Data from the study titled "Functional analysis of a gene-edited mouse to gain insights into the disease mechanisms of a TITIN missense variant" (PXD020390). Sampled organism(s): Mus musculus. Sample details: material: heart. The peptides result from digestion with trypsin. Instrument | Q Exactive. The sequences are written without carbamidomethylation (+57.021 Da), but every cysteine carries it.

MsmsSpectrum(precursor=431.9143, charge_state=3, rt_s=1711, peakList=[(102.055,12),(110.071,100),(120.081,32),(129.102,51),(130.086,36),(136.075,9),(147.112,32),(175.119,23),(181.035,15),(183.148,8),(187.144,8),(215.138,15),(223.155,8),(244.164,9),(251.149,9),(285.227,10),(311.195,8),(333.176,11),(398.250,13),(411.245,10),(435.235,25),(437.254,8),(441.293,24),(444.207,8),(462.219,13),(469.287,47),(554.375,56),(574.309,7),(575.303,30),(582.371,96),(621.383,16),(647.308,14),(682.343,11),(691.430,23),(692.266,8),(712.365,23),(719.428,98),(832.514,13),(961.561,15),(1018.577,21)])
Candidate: RLQAIHLEGEK
Posterior probability: 99%
Elemental formula: C56H96N18O17 | Mass error: +0.8 ppm | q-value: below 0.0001 | Protein match: Myomesin 2 (Myom2, Q14BI5) | Location: 485-495
Matched peaks: 102.055 immonium E, 110.071 immonium H, 129.102 y1-18, 130.086 y1-17, 147.112 y1, 223.155 IH-28 internal, 251.149 IH internal, 333.176 y3, 398.250 b3, 441.293 a4, 444.207 y4-18, 462.219 y4, 469.287 b4, 554.375 a5, 574.309 b10^2, 575.303 y5, 582.371 b5, 691.430 a6, 712.365 y6, 719.428 b6, 832.514 b7, 961.561 b8, 1018.577 b9